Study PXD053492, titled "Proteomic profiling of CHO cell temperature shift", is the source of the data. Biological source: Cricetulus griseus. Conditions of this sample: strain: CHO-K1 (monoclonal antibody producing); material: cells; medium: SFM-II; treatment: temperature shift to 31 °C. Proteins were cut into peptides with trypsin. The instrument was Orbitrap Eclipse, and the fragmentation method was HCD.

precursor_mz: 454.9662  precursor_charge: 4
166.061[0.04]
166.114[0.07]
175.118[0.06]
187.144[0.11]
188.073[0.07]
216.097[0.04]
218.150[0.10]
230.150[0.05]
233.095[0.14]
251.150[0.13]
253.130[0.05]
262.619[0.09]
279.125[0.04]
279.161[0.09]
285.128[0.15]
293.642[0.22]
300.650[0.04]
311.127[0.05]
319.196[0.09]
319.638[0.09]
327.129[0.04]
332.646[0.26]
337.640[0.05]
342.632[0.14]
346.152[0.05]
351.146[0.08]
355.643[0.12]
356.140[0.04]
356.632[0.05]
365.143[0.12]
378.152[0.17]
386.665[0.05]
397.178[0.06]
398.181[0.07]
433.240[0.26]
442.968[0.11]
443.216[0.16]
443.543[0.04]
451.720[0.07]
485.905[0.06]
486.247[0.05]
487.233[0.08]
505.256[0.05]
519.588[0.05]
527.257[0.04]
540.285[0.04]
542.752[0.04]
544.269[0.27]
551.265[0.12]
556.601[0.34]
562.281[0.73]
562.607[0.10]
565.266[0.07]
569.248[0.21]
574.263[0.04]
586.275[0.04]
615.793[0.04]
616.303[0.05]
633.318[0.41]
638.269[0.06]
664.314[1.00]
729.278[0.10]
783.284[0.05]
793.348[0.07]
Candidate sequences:
1) METKPEQASEEPERR - almost certain
Modified residues: none | Calculated monoisotopic mass: 1815.8421 Da | Precursor error: -3.5 ppm | Bond coverage: 11 of 14 | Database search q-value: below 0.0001 | From protein: A kinase anchor protein 12 (Akap12, A0A8C2MXL0) | Species: Cricetulus griseus
Ion assignments: y1 = 175.118, y2++ = 166.114, y4++ = 279.161, y7++ = 451.720, y8++ = 487.233, y9++ = 551.265, y10++ = 615.793, y11++ = 664.314, y11+++ = 443.216, y12+++ = 485.905, y13+++ = 519.588, y14+++ = 562.607, y4-NH3 = 540.285, y9-NH3++ = 542.752, a2 = 233.095
Further peaks fit a co-eluting peptide: IHM[+15.9949]GNC[+57.0215]AENTAK (3+, m/z 454.53): y2 = 218.150, b2 = 251.150, y3 = 319.196, y4 = 433.240, y5 = 562.281, b5 = 569.248, y6 = 633.318, b6 = 729.278, y7 = 793.348